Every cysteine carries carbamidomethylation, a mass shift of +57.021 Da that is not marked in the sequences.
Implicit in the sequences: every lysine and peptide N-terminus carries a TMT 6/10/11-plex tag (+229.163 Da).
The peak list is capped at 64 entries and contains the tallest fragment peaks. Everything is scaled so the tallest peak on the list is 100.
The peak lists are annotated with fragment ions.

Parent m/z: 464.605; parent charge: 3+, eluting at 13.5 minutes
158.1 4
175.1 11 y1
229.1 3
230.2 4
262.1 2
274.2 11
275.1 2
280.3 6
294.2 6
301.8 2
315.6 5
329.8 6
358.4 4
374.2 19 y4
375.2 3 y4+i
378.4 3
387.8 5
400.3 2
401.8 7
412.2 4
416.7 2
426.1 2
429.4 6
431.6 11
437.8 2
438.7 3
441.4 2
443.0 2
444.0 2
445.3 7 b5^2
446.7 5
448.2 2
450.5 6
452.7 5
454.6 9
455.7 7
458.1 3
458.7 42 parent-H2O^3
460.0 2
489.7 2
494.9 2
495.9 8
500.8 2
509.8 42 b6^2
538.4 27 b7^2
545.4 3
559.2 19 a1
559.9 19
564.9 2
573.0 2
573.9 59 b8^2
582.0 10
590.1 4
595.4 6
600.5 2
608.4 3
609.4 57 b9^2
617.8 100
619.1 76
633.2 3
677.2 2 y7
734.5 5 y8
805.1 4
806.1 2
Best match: KAGSSEGAAR
Probability correct: 99%
Molecular formula: C52[13C]8H104N16[15N]2O19 | Calculated monoisotopic mass: 1390.7934 Da | Matched intensity: 42% | Backbone bonds with an ion: 7 of 9 | Taxon: Mus musculus | Measured neutral mass: 1390.793 Da

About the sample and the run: The sample analysed here came from Mus musculus. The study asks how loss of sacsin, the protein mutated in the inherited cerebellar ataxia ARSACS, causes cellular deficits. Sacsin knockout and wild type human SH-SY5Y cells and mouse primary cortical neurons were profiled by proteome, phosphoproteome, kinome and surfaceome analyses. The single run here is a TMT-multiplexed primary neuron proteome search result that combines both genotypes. Digestion protease: trypsin. The fragmentation method was CID. Fragment masses are of low resolution, good to about 0.5 m/z.